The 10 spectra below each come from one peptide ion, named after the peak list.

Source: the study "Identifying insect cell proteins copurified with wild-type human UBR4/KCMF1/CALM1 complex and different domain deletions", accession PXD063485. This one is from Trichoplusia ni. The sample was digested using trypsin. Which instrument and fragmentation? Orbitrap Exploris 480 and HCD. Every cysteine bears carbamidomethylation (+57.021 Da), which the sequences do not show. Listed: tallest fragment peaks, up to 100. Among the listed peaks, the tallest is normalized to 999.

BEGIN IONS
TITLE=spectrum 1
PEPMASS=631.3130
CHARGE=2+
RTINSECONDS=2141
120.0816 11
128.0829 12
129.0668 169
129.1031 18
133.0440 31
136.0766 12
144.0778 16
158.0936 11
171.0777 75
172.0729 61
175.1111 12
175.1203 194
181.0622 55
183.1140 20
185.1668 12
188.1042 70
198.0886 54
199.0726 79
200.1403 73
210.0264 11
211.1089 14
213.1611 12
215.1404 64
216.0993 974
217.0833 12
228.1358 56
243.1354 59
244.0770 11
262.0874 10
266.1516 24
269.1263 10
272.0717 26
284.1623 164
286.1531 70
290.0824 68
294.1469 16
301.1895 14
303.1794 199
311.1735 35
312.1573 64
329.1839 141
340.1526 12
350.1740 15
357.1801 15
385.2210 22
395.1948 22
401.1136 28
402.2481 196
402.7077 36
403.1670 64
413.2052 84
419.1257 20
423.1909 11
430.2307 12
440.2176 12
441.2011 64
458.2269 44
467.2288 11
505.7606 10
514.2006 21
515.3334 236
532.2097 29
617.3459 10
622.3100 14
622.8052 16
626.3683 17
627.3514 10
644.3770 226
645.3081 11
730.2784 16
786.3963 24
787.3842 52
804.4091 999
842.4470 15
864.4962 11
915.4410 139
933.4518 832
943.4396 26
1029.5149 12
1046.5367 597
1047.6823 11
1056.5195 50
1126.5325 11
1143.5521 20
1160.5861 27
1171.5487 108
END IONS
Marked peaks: 175.1203 y1, 303.1794 y2, 402.2481 y3, 515.3334 y4, 644.3770 y5, 804.4091 y6, 402.7077 y6^2+, 933.4518 y7, 467.2288 y7^2+, 1046.5367 y8, 1160.5861 y9, 216.0993 b2, 329.1839 b3, 458.2269 b4, 158.0936 y1-NH3, 286.1531 y2-NH3, 385.2210 y3-NH3, 626.3683 y5-H2O, 627.3514 y5-NH3, 786.3963 y6-H2O, 787.3842 y6-NH3, 915.4410 y7-H2O, 1029.5149 y8-NH3, 1143.5521 y9-NH3, 198.0886 b2-H2O, 199.0726 b2-NH3, 311.1735 b3-H2O, 312.1573 b3-NH3, 440.2176 b4-H2O, 441.2011 b4-NH3, 730.2784 b6-NH3, 188.1042 a2, 301.1895 a3, 430.2307 a4, 622.3100 prec-H2O^2+, 622.8052 prec-NH3^2+, 185.1668 internal LV-CO, 200.1403 internal NL-CO, 213.1611 internal LV, 215.1404 internal LE-CO, 228.1358 internal NL, 243.1354 internal LE, 262.0874 internal EC-CO, 272.0717 internal EC-H2O, 290.0824 internal EC, 357.1801 internal NLE, 401.1136 internal ECE-H2O, 403.1670 internal LEC, 419.1257 internal ECE, 532.2097 internal LECE, 133.0440 imm(C(cam))
Shortlist:
1. TNLECELVQR - firm
Error: -1.4 ppm
Taxon: Trichoplusia ni

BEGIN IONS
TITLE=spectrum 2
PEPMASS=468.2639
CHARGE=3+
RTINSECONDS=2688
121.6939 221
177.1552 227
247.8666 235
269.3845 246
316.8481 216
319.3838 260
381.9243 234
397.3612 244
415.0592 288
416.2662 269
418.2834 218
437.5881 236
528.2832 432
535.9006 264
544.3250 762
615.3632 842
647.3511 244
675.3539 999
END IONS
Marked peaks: 416.2662 y3, 544.3250 y5, 615.3632 y6, 528.2832 b4, 675.3539 b5
Shortlist:
1. ERLEFIAGALQR - good
Error: -2.1 ppm
Taxon: Trichoplusia ni

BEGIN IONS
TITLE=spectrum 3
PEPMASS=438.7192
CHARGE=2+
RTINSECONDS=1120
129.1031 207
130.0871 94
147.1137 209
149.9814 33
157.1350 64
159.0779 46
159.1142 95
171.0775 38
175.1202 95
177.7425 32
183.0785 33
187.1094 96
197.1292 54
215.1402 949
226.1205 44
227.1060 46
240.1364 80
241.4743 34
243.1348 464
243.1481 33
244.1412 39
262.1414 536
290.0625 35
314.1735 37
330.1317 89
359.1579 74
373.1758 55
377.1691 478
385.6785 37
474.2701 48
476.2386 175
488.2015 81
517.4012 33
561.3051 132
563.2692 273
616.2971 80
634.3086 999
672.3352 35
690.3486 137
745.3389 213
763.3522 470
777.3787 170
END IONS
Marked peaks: 147.1137 y1, 262.1414 y2, 377.1691 y3, 476.2386 y4, 563.2692 y5, 634.3086 y6, 763.3522 y7, 243.1348 b2, 314.1735 b3, 129.1031 y1-H2O, 130.0871 y1-NH3, 359.1579 y3-H2O, 616.2971 y6-H2O, 745.3389 y7-H2O, 373.1758 y7-H2O^2+, 215.1402 a2, 159.0779 internal AS, 159.1142 internal SV-CO, 187.1094 internal SV, 330.1317 internal VDD
Shortlist:
1. LEASVDDK - firm
Error: +0.3 ppm
Taxon: Trichoplusia ni

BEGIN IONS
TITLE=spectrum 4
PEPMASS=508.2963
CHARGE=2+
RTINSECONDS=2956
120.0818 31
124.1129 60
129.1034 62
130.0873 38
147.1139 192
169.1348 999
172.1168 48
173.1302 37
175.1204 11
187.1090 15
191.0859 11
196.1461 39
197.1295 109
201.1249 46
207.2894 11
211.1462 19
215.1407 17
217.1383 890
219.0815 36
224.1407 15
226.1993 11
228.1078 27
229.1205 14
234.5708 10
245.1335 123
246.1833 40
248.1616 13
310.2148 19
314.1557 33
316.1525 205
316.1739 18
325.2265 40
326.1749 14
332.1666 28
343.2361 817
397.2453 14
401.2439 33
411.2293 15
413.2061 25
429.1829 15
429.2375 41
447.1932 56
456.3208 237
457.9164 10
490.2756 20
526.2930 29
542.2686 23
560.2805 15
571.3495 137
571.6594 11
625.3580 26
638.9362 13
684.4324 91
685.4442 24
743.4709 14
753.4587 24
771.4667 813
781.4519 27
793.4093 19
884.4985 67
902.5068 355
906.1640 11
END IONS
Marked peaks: 147.1139 y1, 246.1833 y2, 343.2361 y3, 456.3208 y4, 571.3495 y5, 684.4324 y6, 771.4667 y7, 902.5068 y8, 245.1335 b2, 332.1666 b3, 560.2805 b5, 129.1034 y1-H2O, 130.0873 y1-NH3, 325.2265 y3-H2O, 753.4587 y7-H2O, 884.4985 y8-H2O, 314.1557 b3-H2O, 542.2686 b5-H2O, 217.1383 a2, 169.1348 internal PV-CO, 173.1302 internal SL-CO, 191.0859 internal MS-CO, 197.1295 internal PV, 201.1249 internal SL, 211.1462 internal LP, 219.0815 internal MS, 229.1205 internal LD, 310.2148 internal LPV, 316.1525 internal SLD, 326.1749 internal DLP, 429.2375 internal SLDL, 447.1932 internal MSLD
Shortlist:
1. IMSLDLPVK - firm
Error: -0.3 ppm
Taxon: Trichoplusia ni

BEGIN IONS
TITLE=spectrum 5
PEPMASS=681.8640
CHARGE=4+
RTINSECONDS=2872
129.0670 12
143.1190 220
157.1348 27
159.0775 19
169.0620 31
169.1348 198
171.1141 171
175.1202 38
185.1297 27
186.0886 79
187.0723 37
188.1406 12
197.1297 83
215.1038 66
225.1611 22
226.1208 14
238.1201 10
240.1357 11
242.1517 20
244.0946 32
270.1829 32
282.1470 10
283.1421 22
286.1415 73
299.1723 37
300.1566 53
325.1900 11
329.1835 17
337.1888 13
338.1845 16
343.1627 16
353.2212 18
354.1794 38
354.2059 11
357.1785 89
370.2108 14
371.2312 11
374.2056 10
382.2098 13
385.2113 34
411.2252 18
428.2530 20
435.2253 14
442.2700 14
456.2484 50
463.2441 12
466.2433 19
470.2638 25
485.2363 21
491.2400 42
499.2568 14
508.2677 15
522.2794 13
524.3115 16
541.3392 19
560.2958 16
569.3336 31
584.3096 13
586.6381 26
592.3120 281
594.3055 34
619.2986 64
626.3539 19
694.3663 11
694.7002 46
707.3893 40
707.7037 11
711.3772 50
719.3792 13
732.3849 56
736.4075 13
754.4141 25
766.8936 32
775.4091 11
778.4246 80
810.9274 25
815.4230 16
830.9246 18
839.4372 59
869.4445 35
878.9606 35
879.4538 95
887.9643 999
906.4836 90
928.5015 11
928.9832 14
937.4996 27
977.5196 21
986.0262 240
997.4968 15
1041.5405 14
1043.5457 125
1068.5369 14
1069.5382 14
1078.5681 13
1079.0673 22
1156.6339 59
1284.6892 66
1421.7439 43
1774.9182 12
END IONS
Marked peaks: 175.1202 y1, 338.1845 y2, 466.2433 y3, 594.3055 y4, 707.3893 y5, 778.4246 y6, 906.4836 y7, 1043.5457 y8, 522.2794 y8^2+, 1156.6339 y9, 1284.6892 y10, 1421.7439 y11, 711.3772 y11^2+, 775.4091 y12^2+, 810.9274 y13^2+, 839.4372 y14^2+, 1774.9182 y15, 887.9643 y15^2+, 592.3120 y15^3+, 937.4996 y16^2+, 986.0262 y17^2+, 1078.5681 y19^2+, 719.3792 y19^3+, 171.1141 b2, 270.1829 b3, 385.2113 b4, 456.2484 b5, 569.3336 b6, 626.3539 b7, 754.4141 b8, 766.8936 y12-NH3^2+, 830.9246 y14-NH3^2+, 879.4538 y15-NH3^2+, 928.9832 y16-NH3^2+, 977.5196 y17-NH3^2+, 1041.5405 y18-NH3^2+, 736.4075 b8-H2O, 143.1190 a2, 428.2530 a5, 541.3392 a6, 129.0670 internal GA, 157.1348 internal AL-CO, 159.0775 internal DA-CO, 169.1348 internal PV-CO, 185.1297 internal AL, 186.0886 internal GQ, 187.0723 internal DA, 197.1297 internal PV, 215.1038 internal VD, 226.1208 internal QP, 242.1517 internal QI, 283.1421 internal GQP, 286.1415 internal VDA, 299.1723 internal LGQ, 300.1566 internal DAL, 325.1900 internal QPV, 354.1794 internal PGAQ, 357.1785 internal DALG, 370.2108 internal LQQ, 382.2098 internal GQPV, 491.2400 internal PGAQH, 619.2986 internal PGAQHQ, 1079.0673 y19^2+ iso1
Shortlist:
1. GLVDALGQPVPGAQHQIHQALQQYR - firm
Error: +0.5 ppm
Taxon: Trichoplusia ni

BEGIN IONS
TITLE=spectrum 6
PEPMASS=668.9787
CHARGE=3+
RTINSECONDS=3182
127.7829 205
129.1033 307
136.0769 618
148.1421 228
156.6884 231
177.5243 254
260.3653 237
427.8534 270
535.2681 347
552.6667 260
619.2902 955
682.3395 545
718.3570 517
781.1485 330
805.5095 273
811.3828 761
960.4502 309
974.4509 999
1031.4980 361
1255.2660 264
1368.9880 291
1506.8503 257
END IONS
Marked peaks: 535.2681 y4, 682.3395 y5, 811.3828 y6, 974.4509 y7, 619.2902 b5, 718.3570 b6, 960.4502 b8, 1031.4980 b9, 136.0769 imm(Y)
Shortlist:
1. DRFEAVNQAYEFLCSR - good
Error: -0.8 ppm
Taxon: Trichoplusia ni

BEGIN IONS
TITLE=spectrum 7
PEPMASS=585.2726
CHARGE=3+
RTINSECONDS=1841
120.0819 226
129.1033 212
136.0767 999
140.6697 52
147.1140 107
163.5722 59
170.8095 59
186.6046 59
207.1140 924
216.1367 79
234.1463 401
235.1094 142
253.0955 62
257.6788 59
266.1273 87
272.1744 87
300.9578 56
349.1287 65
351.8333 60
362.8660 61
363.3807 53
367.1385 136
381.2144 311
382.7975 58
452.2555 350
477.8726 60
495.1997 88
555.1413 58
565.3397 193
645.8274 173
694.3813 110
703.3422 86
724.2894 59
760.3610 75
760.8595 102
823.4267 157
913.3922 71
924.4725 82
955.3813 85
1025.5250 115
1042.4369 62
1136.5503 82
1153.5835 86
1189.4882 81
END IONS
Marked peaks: 147.1140 y1, 234.1463 y2, 381.2144 y3, 452.2555 y4, 565.3397 y5, 694.3813 y6, 823.4267 y7, 924.4725 y8, 1025.5250 y9, 1153.5835 y10, 645.8274 y11^2+, 703.3422 y12^2+, 760.3610 y13^2+, 235.1094 b2, 1189.4882 b10, 129.1033 y1-H2O, 216.1367 y2-H2O, 1136.5503 y10-NH3, 913.3922 b8-H2O, 1042.4369 b9-H2O, 207.1140 a2, 253.0955 internal DH, 266.1273 internal HQ, 367.1385 internal NDH, 495.1997 internal NDHQ, 120.0819 imm(F), 136.0767 imm(Y), 760.8595 y13^2+ iso1
Shortlist:
1. AYNDHQTTEEIAFSK - firm
Error: +0.3 ppm
Taxon: Trichoplusia ni

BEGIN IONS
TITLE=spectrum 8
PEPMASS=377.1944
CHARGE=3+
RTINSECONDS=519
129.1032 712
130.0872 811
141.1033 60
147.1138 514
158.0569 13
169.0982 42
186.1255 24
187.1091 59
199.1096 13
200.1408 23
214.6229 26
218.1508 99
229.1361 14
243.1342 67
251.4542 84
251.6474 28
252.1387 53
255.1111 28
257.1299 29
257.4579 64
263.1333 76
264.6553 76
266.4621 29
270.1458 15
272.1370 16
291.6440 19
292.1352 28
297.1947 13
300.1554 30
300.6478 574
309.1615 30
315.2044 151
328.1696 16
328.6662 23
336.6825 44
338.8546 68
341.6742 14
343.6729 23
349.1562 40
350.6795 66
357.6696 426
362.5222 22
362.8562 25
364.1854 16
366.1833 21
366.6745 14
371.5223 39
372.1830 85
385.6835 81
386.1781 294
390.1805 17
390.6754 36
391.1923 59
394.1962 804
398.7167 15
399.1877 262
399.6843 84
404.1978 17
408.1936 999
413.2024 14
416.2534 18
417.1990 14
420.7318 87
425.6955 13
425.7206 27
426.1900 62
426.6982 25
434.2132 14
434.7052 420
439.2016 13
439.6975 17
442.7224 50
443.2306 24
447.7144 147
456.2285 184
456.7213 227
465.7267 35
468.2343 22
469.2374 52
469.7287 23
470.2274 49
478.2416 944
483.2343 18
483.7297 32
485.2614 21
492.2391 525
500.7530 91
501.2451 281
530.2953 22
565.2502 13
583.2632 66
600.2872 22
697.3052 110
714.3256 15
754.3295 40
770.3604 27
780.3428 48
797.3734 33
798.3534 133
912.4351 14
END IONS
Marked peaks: 147.1138 y1, 218.1508 y2, 315.2044 y3, 416.2534 y4, 530.2953 y5, 338.8546 y9^3+, 272.1370 b2, 214.6229 b3^2+, 485.2614 b4, 243.1342 b4^2+, 600.2872 b5, 300.6478 b5^2+, 714.3256 b6, 357.6696 b6^2+, 408.1936 b7^2+, 912.4351 b8, 456.7213 b8^2+, 492.2391 b9^2+, 129.1032 y1-H2O, 130.0872 y1-NH3, 200.1408 y2-H2O, 297.1947 y3-H2O, 255.1111 b2-NH3, 468.2343 b4-NH3, 583.2632 b5-NH3, 291.6440 b5-H2O^2+, 292.1352 b5-NH3^2+, 697.3052 b6-NH3, 349.1562 b6-NH3^2+, 797.3734 b7-H2O, 798.3534 b7-NH3, 399.1877 b7-H2O^2+, 399.6843 b7-NH3^2+, 447.7144 b8-H2O^2+, 483.2343 b9-H2O^2+, 483.7297 b9-NH3^2+, 371.5223 prec-NH3^3+, 141.1033 internal PA-CO, 169.0982 internal PA, 199.1096 internal TP, 270.1458 internal TPA
Shortlist:
1. DRRGDNTPAK - firm
Error: -2.0 ppm

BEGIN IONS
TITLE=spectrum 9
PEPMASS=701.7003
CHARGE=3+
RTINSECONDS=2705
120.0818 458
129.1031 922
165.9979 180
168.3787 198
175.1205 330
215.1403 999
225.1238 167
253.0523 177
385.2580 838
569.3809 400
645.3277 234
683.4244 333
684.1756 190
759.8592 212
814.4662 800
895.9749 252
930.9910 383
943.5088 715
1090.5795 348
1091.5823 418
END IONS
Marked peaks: 175.1205 y1, 385.2580 y3, 569.3809 y5, 683.4244 y6, 814.4662 y7, 943.5088 y8, 1090.5795 y9, 930.9910 y16^2+, 645.3277 b11^2+, 225.1238 b2-H2O, 215.1403 a2, 120.0818 imm(F), 1091.5823 y9 iso1
Shortlist:
1. ELADKDVNKFEMNAIPLR - good
Error: -1.9 ppm
Taxon: Trichoplusia ni

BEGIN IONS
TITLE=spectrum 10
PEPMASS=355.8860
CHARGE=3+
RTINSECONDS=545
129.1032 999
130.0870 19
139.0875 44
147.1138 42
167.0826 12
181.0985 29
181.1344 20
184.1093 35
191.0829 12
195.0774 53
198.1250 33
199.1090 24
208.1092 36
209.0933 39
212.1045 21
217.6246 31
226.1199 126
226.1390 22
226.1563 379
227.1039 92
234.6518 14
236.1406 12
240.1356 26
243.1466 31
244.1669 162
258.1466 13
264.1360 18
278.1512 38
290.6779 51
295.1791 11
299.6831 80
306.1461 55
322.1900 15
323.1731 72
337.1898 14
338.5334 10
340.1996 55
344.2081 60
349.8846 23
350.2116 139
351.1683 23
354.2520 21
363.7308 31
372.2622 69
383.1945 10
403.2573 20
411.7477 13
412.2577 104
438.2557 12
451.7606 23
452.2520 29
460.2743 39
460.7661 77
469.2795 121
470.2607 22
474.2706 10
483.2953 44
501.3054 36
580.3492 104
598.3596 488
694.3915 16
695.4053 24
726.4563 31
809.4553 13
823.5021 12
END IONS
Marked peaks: 147.1138 y1, 244.1669 y2, 372.2622 y3, 501.3054 y4, 598.3596 y5, 299.6831 y5^2+, 726.4563 y6, 363.7308 y6^2+, 823.5021 y7, 412.2577 y7^2+, 469.2795 y8^2+, 243.1466 b2, 340.1996 b3, 234.6518 b4^2+, 694.3915 b6, 411.7477 b7^2+, 460.2743 b8^2+, 129.1032 y1-H2O, 130.0870 y1-NH3, 226.1563 y2-H2O, 354.2520 y3-H2O, 483.2953 y4-H2O, 580.3492 y5-H2O, 290.6779 y5-H2O^2+, 460.7661 y8-NH3^2+, 226.1199 b2-NH3, 322.1900 b3-H2O, 323.1731 b3-NH3, 226.1390 b4-NH3^2+, 451.7606 b8-NH3^2+, 349.8846 prec-H2O^3+, 350.2116 prec-NH3^3+, 184.1093 internal NP-CO, 199.1090 internal PE-CO, 209.0933 internal PE-H2O, 212.1045 internal NP, 227.1039 internal PE, 240.1356 internal EK-H2O, 258.1466 internal EK, 452.2520 internal PKPE
Shortlist:
1. KNPKPEKPK - firm
Error: +1.8 ppm
Taxon: Trichoplusia ni